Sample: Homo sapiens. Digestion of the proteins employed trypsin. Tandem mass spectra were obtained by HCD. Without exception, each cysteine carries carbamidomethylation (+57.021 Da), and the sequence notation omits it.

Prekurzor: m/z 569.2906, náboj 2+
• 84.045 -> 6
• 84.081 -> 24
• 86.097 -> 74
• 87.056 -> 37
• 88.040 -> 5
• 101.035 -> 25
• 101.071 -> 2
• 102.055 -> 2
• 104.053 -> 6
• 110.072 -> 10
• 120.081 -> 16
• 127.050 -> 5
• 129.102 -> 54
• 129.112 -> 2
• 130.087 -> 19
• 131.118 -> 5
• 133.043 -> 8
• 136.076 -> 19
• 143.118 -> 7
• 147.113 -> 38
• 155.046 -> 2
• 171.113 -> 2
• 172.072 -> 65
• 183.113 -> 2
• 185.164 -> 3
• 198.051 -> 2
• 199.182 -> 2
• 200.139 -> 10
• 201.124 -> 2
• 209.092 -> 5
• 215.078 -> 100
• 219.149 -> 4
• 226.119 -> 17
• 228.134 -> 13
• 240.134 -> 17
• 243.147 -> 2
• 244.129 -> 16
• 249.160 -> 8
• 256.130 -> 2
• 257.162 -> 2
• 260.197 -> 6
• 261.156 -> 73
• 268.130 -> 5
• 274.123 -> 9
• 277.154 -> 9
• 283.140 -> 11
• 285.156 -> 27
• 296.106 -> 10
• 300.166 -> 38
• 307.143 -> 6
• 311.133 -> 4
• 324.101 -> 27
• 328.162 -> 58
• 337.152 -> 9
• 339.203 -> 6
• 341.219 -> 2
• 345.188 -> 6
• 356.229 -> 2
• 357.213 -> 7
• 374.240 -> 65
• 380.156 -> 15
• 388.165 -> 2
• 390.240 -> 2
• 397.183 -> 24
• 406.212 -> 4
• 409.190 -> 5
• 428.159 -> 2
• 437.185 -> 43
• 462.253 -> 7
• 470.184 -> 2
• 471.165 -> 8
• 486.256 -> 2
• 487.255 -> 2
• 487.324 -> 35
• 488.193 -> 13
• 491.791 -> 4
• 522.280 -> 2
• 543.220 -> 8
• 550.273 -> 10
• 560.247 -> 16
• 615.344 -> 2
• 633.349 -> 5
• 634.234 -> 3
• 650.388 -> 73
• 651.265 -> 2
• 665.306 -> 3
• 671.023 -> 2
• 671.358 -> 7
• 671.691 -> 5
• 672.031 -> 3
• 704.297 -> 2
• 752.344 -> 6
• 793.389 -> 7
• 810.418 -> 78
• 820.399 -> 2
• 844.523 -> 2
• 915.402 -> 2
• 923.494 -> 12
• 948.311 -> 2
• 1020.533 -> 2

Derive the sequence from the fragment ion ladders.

Neutral precursor mass: 1136.567 Da, from m/z 569.2906 at charge 2+.

y ions: C-terminus first, starting mass water plus a proton (19.018):
y1 147.113: +128.095 = K
y2 261.156: +114.043 = N
y3 374.240: +113.084 = L/I
y4 487.324: +113.084 = L/I
y5 650.388: +163.064 = Y
y6 810.418: +160.030 = C(+57.02)
y7 923.494: +113.076 = L/I
Mass difference, last y ion to MH+: 214.08 = maybe D + V; order not shown

b series from the N-terminal end, starting value H+ (1.007):
b1 101.035: +100.028 = G with the terminal +43.01
b2 215.078: +114.043 = N
b3 328.162: +113.084 = L/I
b4 488.193: +160.031 = C(+57.02)

Calculated mass 1136.565 Da; matched peptide [Carbamyl]-GNLCYILNK. Caveat: nothing in these steps tells L from I.

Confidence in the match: high
Annotated peaks:
147.11,y1
261.16,y2
374.24,y3
487.32,y4
650.39,y5
810.42,y6
923.49,y7
462.25,y7 2+
101.04,b1
215.08,b2
328.16,b3
488.19,b4
129.10,y1-H2O
130.09,y1-NH3
243.15,y2-H2O
244.13,y2-NH3
356.23,y3-H2O
357.21,y3-NH3
793.39,y6-NH3
198.05,b2-NH3
311.13,b3-NH3
470.18,b4-H2O
471.17,b4-NH3
634.23,b5-NH3
300.17,a3
200.14,internal NL-CO
228.13,internal NL
249.16,internal YI-CO
274.12,internal LC
277.15,internal YI
296.11,internal CY-CO
324.10,internal CY
341.22,internal ILN
388.17,internal NLC
390.24,internal YIL
437.19,internal LCY
550.27,internal LCYI
84.08,imm. K-NH3
86.10,imm. L/I
87.06,imm. N
133.04,imm. C(cam)
136.08,imm. Y